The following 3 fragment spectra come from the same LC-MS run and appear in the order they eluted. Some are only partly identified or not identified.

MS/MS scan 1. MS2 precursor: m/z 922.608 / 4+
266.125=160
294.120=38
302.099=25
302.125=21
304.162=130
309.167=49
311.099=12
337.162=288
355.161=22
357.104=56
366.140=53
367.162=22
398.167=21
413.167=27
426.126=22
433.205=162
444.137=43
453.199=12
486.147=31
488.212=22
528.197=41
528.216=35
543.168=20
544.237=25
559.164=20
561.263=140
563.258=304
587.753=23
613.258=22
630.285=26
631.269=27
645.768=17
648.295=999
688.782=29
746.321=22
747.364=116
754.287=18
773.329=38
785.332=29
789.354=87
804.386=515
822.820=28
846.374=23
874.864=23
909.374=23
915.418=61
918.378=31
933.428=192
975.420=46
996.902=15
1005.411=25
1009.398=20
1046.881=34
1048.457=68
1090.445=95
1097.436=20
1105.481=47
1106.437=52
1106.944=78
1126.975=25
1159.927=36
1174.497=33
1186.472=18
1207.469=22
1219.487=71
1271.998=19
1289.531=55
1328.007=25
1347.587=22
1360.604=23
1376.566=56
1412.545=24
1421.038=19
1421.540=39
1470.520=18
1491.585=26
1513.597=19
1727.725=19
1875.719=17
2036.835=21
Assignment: AHGAPEPEGEDEKSGPC[+57.0215]SSSSDSDS[+79.9663]GDEGVSQEER at M+2 (confidence 0.98)
Matched intensity: 84%
From protein: Isoform 2 of NF-kappa-B inhibitor beta (NFKBIB, Q15653-2)
Residues whose order the peaks leave open: A1-G3, P5-E6, P7-E8, S14-G15, P16-C17, S21-D22, S23-D24, E34-R35
What each peak is:
266.125,b3
302.099,internal GED
304.162,y2
309.167,a4
337.162,b4
355.161,internal GAPE
413.167,internal EPEG
433.205,y3
453.199,internal PEPE
488.212,b10++
528.197,internal PEGED
544.237,y4-NH3
561.263,y4
563.258,b6
587.753,y11-H3PO4++
630.285,y5-H2O
631.269,y5-NH3
648.295,y5
688.782,y13-H3PO4++
746.321,b15++
747.364,y6
789.354,b8
804.386,y7
846.374,b9
874.864,b17++
909.374,b18-H2O++
915.418,y8-H2O
918.378,b18++
933.428,y8
975.420,b10
996.902,b20-NH3++
1005.411,b20++
1048.457,y9
1090.445,b11
1097.436,b22-H2O++
1105.481,y10
1106.437,b22++
1106.944,b22++ 13C
1174.497,y11-H3PO4
1207.469,b24++
1219.487,b12
1289.531,y12-H3PO4
1328.007,b27-H3PO4++
1347.587,b13
1376.566,y13-H3PO4
1421.038,b29-H3PO4++
1421.540,b29-H3PO4++ 13C
1491.585,y14-H3PO4

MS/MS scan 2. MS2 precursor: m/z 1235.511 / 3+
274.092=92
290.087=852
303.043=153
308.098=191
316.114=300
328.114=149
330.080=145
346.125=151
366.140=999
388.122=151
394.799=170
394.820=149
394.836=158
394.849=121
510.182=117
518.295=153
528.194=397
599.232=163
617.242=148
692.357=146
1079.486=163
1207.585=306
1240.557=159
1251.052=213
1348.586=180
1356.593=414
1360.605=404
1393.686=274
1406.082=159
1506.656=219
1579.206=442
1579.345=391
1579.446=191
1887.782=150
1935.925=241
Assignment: ETDEAAFEPDYNESDSES[+79.9663]NVSVKEEESSGNISK at M+2 (confidence 0.30) or ETDEAAFEPDYNESDS[+79.9663]ESNVSVKEEESSGNISK at M+2 (confidence 0.30) or ETDEAAFEPDYNES[+79.9663]DSESNVSVKEEESSGNISK at M+2 (confidence 0.25)
The site of the modification is ambiguous.
From protein: E3 ubiquitin-protein ligase RBBP6 (RBBP6, Q7Z6E9)
What each peak is (first sequence):
316.114,internal DEA
328.114,b3-H2O
346.125,b3
518.295,y5
528.194,b5-H2O
599.232,b6-H2O
617.242,b6
692.357,y7
1079.486,y10
1207.585,y11
1356.593,y25-H3PO4++
1393.686,y13

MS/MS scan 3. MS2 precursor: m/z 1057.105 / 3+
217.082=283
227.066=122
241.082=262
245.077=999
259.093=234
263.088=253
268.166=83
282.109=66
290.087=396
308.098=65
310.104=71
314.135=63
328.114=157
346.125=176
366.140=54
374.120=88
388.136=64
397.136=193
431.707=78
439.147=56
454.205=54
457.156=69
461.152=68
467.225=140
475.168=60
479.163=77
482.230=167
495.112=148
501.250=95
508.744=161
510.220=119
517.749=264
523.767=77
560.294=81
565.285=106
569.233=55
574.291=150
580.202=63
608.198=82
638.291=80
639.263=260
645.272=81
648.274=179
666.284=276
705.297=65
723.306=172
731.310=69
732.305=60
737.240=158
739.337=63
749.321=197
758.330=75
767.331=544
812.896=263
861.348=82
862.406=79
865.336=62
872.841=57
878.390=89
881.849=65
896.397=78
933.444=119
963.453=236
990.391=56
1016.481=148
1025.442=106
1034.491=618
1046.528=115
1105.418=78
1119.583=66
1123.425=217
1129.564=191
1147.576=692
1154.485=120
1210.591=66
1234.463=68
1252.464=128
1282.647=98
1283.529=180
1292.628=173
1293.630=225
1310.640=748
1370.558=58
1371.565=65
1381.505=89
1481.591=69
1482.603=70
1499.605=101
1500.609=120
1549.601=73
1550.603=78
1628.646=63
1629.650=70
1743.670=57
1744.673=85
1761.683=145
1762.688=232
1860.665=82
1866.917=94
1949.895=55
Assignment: TPDTNHTPVALYPDS[+79.9663]DLEKEEEESEED (confidence 0.98)
Matched intensity: 65%
From protein: NF-kappa-B inhibitor beta (NFKBIB, Q15653)
Residues whose order the peaks leave open: T1-D3, T4-H6, P8-V9, P13-L17, K19-E23, S24-E25, E26-D27
What each peak is:
217.082,internal DT
241.082,internal EE-H2O
245.077,y2-H2O
259.093,internal EE
263.088,y2
268.166,internal PVA
314.135,b3
328.114,internal EES-H2O
346.125,internal EES
374.120,y3-H2O
388.136,internal EEE
454.205,internal TNHT
461.152,y4-H2O
475.168,internal EEES
479.163,y4
482.230,b9++
495.112,internal PDS[+79.9663]D
508.744,b10-H2O++
517.749,b10++
565.285,b11-H2O++
574.291,b11++
608.198,internal PDS[+79.9663]DL
638.291,a6
648.274,b6-H2O
666.284,b6
737.240,internal PDS[+79.9663]DLE
739.337,a7
749.321,b7-H2O
767.331,b7
963.453,b9
1016.481,b10-H2O
1034.491,b10
1105.418,y9-H2O
1119.583,a11
1123.425,y9
1129.564,b11-H2O
1147.576,b11
1234.463,y10-H2O
1252.464,y10
1282.647,a12
1292.628,b12-H2O
1293.630,b12-H2O 13C
1310.640,b12
1549.601,y13-H3PO4
1550.603,y13-H3PO4 13C
1761.683,y15-H3PO4
1762.688,y15-H3PO4 13C

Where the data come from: Organism(s): Homo sapiens. HA-RelA U2OS lysates; anti-HA magnetic bead IP, RapiGest elution, trypsin digestion, TiO2 phosphopeptide enrichment; nanoLC C18 80 min gradient on Q Exactive HF, DDA top 10. The proteins were cleaved with trypsin. Note that the data were acquired on Q Exactive HF with HCD fragmentation.